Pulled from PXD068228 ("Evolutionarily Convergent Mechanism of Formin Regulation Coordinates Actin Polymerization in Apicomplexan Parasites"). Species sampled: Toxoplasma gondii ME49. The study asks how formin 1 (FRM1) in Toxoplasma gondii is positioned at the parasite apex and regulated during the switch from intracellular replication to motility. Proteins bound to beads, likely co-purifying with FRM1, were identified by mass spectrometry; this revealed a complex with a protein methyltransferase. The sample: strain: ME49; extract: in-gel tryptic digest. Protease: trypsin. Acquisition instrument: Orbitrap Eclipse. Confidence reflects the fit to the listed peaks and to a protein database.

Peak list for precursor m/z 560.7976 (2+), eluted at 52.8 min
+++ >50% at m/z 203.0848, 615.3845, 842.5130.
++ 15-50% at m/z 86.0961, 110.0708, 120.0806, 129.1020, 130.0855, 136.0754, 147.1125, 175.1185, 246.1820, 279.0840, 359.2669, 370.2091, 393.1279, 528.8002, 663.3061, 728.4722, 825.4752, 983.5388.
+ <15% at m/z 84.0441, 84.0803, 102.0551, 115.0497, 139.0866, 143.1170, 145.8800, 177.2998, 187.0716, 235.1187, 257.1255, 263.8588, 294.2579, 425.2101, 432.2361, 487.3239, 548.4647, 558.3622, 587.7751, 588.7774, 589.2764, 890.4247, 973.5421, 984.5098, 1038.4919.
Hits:
1. M(ox)MNLGAQLVK | 0.80
2. MM(ox)NLGAQLVK | 0.15
Localization is not certain.
From protein: Heat shock protein HSP60 (HSP60, A0A125YNH2)
Residues: 88-97
Fragment ions, assuming the first: 615.3845 y6, 842.5130 y8, 728.4722 y7, 279.0840 b2, 393.1279 b3, 147.1125 y1, 86.0961 immonium L/I, 129.1020 y1-H2O, 528.8002 parent-CH4SO(2+), 370.2091 internal-LGAQ, 246.1820 y2, 130.0855 y1-NH3, 359.2669 y3, 257.1255 internal-GAQ, 558.3622 y5, 487.3239 y4, 84.0803 immonium K-NH3, 84.0441 immonium Q-NH3